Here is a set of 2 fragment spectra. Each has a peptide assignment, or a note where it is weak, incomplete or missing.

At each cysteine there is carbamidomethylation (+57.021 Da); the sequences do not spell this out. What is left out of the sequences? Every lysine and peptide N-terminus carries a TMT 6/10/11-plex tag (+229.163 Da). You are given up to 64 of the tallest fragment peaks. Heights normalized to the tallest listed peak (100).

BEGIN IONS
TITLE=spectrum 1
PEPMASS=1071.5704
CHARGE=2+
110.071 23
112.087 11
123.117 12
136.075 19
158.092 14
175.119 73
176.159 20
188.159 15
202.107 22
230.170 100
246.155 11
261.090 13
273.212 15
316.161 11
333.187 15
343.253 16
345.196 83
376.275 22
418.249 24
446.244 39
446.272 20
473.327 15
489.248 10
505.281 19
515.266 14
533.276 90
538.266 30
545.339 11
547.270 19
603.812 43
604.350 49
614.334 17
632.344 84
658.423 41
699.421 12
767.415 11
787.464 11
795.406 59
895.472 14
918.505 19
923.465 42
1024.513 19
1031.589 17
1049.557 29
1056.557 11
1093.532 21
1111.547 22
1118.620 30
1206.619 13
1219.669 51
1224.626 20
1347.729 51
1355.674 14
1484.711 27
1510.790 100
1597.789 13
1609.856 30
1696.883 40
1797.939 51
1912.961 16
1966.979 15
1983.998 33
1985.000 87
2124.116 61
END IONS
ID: unassigned

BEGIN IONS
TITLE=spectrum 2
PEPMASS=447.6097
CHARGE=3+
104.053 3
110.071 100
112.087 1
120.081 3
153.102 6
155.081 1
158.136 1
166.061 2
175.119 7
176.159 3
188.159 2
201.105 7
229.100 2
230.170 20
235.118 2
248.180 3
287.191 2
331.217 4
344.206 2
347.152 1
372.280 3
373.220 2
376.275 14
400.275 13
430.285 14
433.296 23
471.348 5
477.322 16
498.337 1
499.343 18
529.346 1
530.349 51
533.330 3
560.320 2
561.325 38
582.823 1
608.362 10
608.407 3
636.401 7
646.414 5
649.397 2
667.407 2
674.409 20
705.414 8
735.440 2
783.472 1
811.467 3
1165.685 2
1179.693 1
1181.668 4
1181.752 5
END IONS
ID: GLVHPMTK [confident, 98%]
Error: +1.6 ppm; Share of listed intensity explained: 52%; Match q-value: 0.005; Taxon: Nematostella vectensis
Interpreted peaks: 104.053: immonium M, 110.071: immonium H, 201.105: int PM-CO, 229.100: int PM, 230.170: cleaved tag, 235.118: int HP, 287.191: b1, 344.206: y4-H2O 2+, 372.280: a2, 376.275: y1, 400.275: b2, 471.348: a3, 477.322: y2, 499.343: b3, 608.362: y3, 608.407: a4, 636.401: b4, 705.414: y4

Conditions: Sample source (organism): Nematostella vectensis. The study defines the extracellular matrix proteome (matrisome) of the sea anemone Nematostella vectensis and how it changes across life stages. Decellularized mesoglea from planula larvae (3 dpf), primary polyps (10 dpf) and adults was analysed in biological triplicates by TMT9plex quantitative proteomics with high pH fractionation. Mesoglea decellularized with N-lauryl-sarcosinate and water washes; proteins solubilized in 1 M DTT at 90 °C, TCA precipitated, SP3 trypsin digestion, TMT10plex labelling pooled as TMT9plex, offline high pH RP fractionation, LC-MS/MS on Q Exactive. Sample conditions: material: decellularized mesoglea (extracellular matrix). Digestion was done with trypsin. Measured on Q Exactive.